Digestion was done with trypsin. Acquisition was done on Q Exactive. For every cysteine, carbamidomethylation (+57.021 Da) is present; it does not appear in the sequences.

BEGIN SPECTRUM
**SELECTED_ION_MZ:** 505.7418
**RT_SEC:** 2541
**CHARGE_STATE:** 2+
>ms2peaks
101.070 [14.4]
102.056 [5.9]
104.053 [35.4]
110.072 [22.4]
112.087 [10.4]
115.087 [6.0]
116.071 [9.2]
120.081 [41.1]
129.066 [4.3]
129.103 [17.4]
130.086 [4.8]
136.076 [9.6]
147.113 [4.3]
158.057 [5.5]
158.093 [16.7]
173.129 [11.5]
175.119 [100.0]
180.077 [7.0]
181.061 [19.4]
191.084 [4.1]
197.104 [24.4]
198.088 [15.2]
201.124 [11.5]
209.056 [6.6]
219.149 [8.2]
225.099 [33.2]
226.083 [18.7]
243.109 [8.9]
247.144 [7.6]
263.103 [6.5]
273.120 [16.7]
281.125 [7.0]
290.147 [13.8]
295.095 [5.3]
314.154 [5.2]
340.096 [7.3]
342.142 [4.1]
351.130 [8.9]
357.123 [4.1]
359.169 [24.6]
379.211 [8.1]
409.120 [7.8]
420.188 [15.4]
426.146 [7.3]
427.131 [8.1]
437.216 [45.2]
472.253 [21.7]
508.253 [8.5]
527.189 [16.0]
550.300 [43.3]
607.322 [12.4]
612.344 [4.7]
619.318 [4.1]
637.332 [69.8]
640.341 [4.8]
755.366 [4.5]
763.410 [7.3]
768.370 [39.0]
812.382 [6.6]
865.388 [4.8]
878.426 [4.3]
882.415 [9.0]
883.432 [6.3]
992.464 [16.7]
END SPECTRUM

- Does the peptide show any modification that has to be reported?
  None.

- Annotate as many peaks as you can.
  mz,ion
175.119,y1
290.147,y2
437.216,y3
550.300,y4
637.332,y5
768.370,y6
882.415,y7
243.109,b2
158.093,y1-NH3
273.120,y2-NH3
420.188,y3-NH3
619.318,y5-H2O
865.388,y7-NH3
225.099,b2-H2O
226.083,b2-NH3
357.123,b3-NH3
101.070,a1
173.129,internal SL-CO
201.124,internal SL
263.103,internal FD
104.053,Imm-M
112.087,Imm-R-NH3
120.081,Imm-F

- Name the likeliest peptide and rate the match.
  QNMSLFDR
Est. probability: 99%
Alternatives: nothing close